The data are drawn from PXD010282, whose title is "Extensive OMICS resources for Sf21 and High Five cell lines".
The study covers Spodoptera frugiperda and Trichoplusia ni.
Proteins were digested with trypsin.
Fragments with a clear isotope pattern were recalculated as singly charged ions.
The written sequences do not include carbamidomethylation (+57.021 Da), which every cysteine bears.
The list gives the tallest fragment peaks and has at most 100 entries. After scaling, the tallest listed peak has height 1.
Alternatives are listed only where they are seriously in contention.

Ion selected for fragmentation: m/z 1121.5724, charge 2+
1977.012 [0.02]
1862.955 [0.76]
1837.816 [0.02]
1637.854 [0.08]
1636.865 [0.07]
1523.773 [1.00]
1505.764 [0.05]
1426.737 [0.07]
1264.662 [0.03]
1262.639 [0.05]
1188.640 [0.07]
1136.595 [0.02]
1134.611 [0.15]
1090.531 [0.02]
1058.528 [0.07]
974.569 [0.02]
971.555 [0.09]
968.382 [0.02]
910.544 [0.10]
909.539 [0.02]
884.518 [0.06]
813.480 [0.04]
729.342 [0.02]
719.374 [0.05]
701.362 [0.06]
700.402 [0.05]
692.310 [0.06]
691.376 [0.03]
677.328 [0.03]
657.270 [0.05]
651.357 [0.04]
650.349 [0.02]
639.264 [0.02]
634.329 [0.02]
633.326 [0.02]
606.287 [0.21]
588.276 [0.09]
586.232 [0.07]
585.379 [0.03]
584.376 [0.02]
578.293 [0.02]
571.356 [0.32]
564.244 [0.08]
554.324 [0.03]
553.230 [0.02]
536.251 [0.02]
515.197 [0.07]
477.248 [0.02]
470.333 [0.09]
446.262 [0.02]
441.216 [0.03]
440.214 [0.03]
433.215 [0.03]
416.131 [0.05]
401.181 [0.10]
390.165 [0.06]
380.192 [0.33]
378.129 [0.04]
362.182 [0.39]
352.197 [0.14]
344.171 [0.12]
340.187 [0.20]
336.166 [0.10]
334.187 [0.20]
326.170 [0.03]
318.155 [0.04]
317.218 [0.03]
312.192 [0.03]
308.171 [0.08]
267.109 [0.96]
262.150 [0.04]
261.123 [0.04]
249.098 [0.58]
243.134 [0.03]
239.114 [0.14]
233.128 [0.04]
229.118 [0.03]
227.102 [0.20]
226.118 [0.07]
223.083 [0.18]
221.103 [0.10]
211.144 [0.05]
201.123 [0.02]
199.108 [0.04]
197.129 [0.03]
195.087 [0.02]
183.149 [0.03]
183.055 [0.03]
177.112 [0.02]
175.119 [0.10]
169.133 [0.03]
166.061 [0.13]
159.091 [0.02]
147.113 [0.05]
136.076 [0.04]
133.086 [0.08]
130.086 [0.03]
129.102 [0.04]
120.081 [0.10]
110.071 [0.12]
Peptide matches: {"(+27.99)-HTLPELPYEYSALEPVISR": "probable, 90%"}
Mods: formylation on the N-terminus; Elemental formula: C103H156N24O32; Share of listed intensity explained: 72%; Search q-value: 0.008; Observed mass: 2241.130 Da; Stretches of unproven order: Y8-E9, P15-I17
Explained peaks:
- 110.071: Imm-H
- 136.076: Imm-Y
- 166.061: b1+
- 169.133: PV-CO internal
- 175.119: y1+
- 183.149: LP-CO internal
- 197.129: PV internal
- 199.108: PE-CO internal
- 201.123: IS internal
- 211.144: LP internal
- 227.102: PE internal
- 233.128: PY-CO internal
- 239.114: a2+
- 243.134: EL internal
- 249.098: b2-H2O+
- 261.123: PY internal
- 262.150: y2+
- 267.109: b2+
- 312.192: TLP internal
- 326.170: EPV internal
- 340.187: LPE internal
- 352.197: a3+
- 362.182: b3-H2O+
- 380.192: b3+
- 390.165: PYE internal
- 477.248: b4+
- 553.230: PYEY internal
- 554.324: y5-NH3+
- 571.356: y5+
- 578.293: a5+
- 588.276: b5-H2O+
- 606.287: b5+
- 691.376: a6+
- 700.402: y6+
- 701.362: b6-H2O+
- 719.374: b6+
- 729.342: PELPYE internal
- 813.480: y7+
- 884.518: y8+
- 971.555: y9+
- 1090.531: b9-H2O+
- 1134.611: y10+
- 1426.737: y12+
- 1505.764: y13-H2O+
- 1523.773: y13+
- 1636.865: y14+
- 1637.854: y14+ iso1
- 1862.955: y16+